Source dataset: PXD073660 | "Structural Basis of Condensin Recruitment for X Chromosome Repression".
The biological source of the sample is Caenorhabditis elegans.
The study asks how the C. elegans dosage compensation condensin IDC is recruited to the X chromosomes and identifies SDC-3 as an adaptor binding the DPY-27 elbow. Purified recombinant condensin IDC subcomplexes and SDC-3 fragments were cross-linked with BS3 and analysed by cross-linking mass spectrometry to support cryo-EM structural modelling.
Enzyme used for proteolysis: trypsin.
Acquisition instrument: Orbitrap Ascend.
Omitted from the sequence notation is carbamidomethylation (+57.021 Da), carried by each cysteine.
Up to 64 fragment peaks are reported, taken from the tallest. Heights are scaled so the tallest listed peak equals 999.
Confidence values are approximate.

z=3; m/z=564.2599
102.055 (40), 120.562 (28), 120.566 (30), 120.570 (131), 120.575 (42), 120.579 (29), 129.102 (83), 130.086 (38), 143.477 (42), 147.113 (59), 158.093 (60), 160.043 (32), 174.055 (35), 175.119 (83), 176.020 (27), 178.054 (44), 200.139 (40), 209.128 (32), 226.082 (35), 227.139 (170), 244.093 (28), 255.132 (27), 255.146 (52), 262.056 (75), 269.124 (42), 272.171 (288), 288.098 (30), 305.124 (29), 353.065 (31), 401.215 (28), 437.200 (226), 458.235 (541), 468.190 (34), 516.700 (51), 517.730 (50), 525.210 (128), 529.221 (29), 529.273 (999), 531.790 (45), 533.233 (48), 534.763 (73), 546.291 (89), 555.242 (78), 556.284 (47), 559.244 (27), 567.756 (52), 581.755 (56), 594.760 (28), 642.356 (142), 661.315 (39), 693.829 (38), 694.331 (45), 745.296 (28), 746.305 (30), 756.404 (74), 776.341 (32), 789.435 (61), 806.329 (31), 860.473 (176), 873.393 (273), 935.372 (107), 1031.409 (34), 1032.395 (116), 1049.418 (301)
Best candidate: NW[+3.9949]KEDEENIAGEPR
Conf.: fairly confident
Mods: oxidation to kynurenine on W2 | Chemical formula: C70H107N21O28 | Calculated monoisotopic mass: 1689.7594 Da | Precursor mass error: -0.9 ppm | Explained intensity: 58% | Organism: Caenorhabditis elegans
Explained peaks: 102.055 (immonium E), 158.093 (y1-NH3), 175.119 (y1), 226.082 (int. EN-H2O), 244.093 (int. EN), 255.146 (y2-NH3), 272.171 (y2), 288.098 (b2-NH3), 305.124 (b2), 401.215 (y3), 458.235 (y4), 468.190 (b7(2+)), 516.700 (b8-NH3(2+)), 525.210 (b8(2+)), 529.273 (y5), 581.755 (b9(2+)), 642.356 (y6), 693.829 (y12(2+)), 694.331 (y12(2+) M+1), 756.404 (y7), 806.329 (b6), 935.372 (b7), 1031.409 (b8-H2O), 1032.395 (b8-NH3), 1049.418 (b8)